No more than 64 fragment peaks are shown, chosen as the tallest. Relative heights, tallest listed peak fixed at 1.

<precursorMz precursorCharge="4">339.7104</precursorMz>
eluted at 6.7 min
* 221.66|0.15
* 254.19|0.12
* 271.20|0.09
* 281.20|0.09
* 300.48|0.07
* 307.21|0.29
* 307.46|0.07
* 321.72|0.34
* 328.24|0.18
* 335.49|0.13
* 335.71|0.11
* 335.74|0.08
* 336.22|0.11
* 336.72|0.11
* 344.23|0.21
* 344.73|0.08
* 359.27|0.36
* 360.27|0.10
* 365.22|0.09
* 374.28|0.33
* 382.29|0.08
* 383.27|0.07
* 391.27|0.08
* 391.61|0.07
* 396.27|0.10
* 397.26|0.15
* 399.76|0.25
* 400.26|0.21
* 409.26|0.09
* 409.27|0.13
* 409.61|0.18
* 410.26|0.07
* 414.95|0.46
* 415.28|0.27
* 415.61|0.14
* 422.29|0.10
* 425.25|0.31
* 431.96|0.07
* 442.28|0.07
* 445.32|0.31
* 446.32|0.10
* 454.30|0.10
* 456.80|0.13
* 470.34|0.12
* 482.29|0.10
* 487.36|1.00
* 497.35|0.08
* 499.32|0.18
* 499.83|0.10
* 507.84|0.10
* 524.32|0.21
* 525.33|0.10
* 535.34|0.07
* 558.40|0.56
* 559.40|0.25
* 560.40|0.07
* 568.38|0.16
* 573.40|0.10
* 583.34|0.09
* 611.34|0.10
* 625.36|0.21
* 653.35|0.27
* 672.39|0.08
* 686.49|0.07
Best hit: RREVEKAKRAL 99%
PTMs: none | Monoisotopic mass: 1354.8157 Da | Mass error: -2.4 ppm | Intensity explained: 31% | Bond coverage: 5 of 10 | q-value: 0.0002 | Organism: Homo sapiens
Ions assigned:
  221.66 b3 2+
  359.27 y3
  360.27 y3 iso1
  425.25 b3-NH3
  442.28 b3
  487.36 y4
  499.32 b8 2+
  524.32 b4-NH3
  558.40 y5
  559.40 y5 iso1
  686.49 y6

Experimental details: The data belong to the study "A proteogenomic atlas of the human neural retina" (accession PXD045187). The biological material was derived from Homo sapiens. Sample conditions: material: neural retina; clinical group: healthy (no visual impairment). Enzymatic digestion was performed using chymotrypsin. Instrument for these spectra: timsTOF Pro 2. Fragment masses are of low resolution, good to about 0.5 m/z.